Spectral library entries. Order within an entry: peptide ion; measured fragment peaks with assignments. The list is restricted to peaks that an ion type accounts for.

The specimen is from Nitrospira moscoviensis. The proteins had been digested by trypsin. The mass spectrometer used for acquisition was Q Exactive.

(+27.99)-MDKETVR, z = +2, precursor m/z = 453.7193
m/z = 72.081 | RelativeIntensity = 627 | id = imm(V)
m/z = 74.060 | RelativeIntensity = 97 | id = imm(T)
m/z = 84.045 | RelativeIntensity = 223 | id = imm(E-H2O)
m/z = 84.081 | RelativeIntensity = 751 | id = imm(K-NH3)
m/z = 88.039 | RelativeIntensity = 392 | id = imm(D)
m/z = 102.055 | RelativeIntensity = 243 | id = imm(E)
m/z = 104.053 | RelativeIntensity = 499 | id = imm(M)
m/z = 112.087 | RelativeIntensity = 101 | id = imm(R-NH3)
m/z = 129.111 | RelativeIntensity = 69 | id = imm(R)
m/z = 158.092 | RelativeIntensity = 217 | id = y1-NH3
m/z = 160.042 | RelativeIntensity = 106 | id = b1
m/z = 175.118 | RelativeIntensity = 872 | id = y1
m/z = 244.127 | RelativeIntensity = 63 | id = y4-NH3²⁺
m/z = 257.056 | RelativeIntensity = 147 | id = b2-H2O
m/z = 257.159 | RelativeIntensity = 67 | id = y2-NH3
m/z = 274.186 | RelativeIntensity = 108 | id = y2
m/z = 308.174 | RelativeIntensity = 164 | id = y5-NH3²⁺
m/z = 316.687 | RelativeIntensity = 179 | id = y5²⁺
m/z = 374.205 | RelativeIntensity = 59 | id = y6²⁺
m/z = 375.234 | RelativeIntensity = 480 | id = y3
m/z = 385.151 | RelativeIntensity = 66 | id = b3-H2O
m/z = 444.714 | RelativeIntensity = 135 | id = prec-H2O²⁺
m/z = 486.265 | RelativeIntensity = 137 | id = y4-H2O
m/z = 504.275 | RelativeIntensity = 999 | id = y4
m/z = 514.192 | RelativeIntensity = 88 | id = b4-H2O
m/z = 532.203 | RelativeIntensity = 68 | id = b4
m/z = 632.371 | RelativeIntensity = 257 | id = y5
m/z = 747.393 | RelativeIntensity = 78 | id = y6
Certainty: strong, 85%

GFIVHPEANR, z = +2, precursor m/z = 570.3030
m/z = 84.045 | RelativeIntensity = 53 | id = imm(E-H2O)
m/z = 86.097 | RelativeIntensity = 753 | id = imm(L/I)
m/z = 102.056 | RelativeIntensity = 38 | id = imm(E)
m/z = 110.072 | RelativeIntensity = 999 | id = imm(H)
m/z = 112.088 | RelativeIntensity = 46 | id = imm(R-NH3)
m/z = 120.081 | RelativeIntensity = 94 | id = imm(F)
m/z = 158.093 | RelativeIntensity = 49 | id = y1-NH3
m/z = 175.119 | RelativeIntensity = 260 | id = y1
m/z = 177.103 | RelativeIntensity = 124 | id = a2
m/z = 186.088 | RelativeIntensity = 28 | id = internal AN
m/z = 205.098 | RelativeIntensity = 195 | id = b2
m/z = 209.140 | RelativeIntensity = 40 | id = internal VH-CO
m/z = 227.103 | RelativeIntensity = 29 | id = internal PE
m/z = 235.120 | RelativeIntensity = 32 | id = internal HP
m/z = 237.135 | RelativeIntensity = 69 | id = internal VH
m/z = 293.652 | RelativeIntensity = 46 | id = y5²⁺
m/z = 318.182 | RelativeIntensity = 241 | id = b3
m/z = 360.201 | RelativeIntensity = 108 | id = y3
m/z = 362.182 | RelativeIntensity = 56 | id = y6²⁺
m/z = 489.242 | RelativeIntensity = 30 | id = y4
m/z = 554.307 | RelativeIntensity = 37 | id = b5
m/z = 586.297 | RelativeIntensity = 622 | id = y5
m/z = 723.356 | RelativeIntensity = 234 | id = y6
m/z = 822.419 | RelativeIntensity = 111 | id = y7
Certainty: very strong, 99%

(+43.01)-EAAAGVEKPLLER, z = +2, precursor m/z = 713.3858
m/z = 102.055 | RelativeIntensity = 195 | id = imm(E)
m/z = 173.056 | RelativeIntensity = 444 | id = b1
m/z = 175.118 | RelativeIntensity = 351 | id = y1
m/z = 244.091 | RelativeIntensity = 999 | id = b2
m/z = 287.134 | RelativeIntensity = 146 | id = a3
m/z = 315.126 | RelativeIntensity = 661 | id = b3
m/z = 386.165 | RelativeIntensity = 285 | id = b4
m/z = 556.324 | RelativeIntensity = 180 | id = y10²⁺
m/z = 627.376 | RelativeIntensity = 700 | id = y5
m/z = 755.475 | RelativeIntensity = 164 | id = y6
m/z = 884.512 | RelativeIntensity = 269 | id = y7
m/z = 1040.589 | RelativeIntensity = 515 | id = y9
m/z = 1111.619 | RelativeIntensity = 333 | id = y10
Certainty: strong, 90%

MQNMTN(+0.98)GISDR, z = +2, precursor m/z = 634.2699
m/z = 101.071 | RelativeIntensity = 88 | id = imm(Q)
m/z = 104.053 | RelativeIntensity = 999 | id = imm(M)
m/z = 112.087 | RelativeIntensity = 102 | id = imm(R-NH3)
m/z = 175.118 | RelativeIntensity = 653 | id = y1
m/z = 243.078 | RelativeIntensity = 251 | id = b2-NH3
m/z = 260.104 | RelativeIntensity = 482 | id = b2
m/z = 360.147 | RelativeIntensity = 67 | id = y3-NH3
m/z = 374.146 | RelativeIntensity = 235 | id = b3
m/z = 377.176 | RelativeIntensity = 71 | id = y3
m/z = 547.280 | RelativeIntensity = 779 | id = y5
m/z = 662.307 | RelativeIntensity = 437 | id = y6
m/z = 763.349 | RelativeIntensity = 413 | id = y7
m/z = 894.385 | RelativeIntensity = 153 | id = y8
m/z = 991.404 | RelativeIntensity = 114 | id = y9-NH3
m/z = 1008.441 | RelativeIntensity = 301 | id = y9
Certainty: very strong, 99%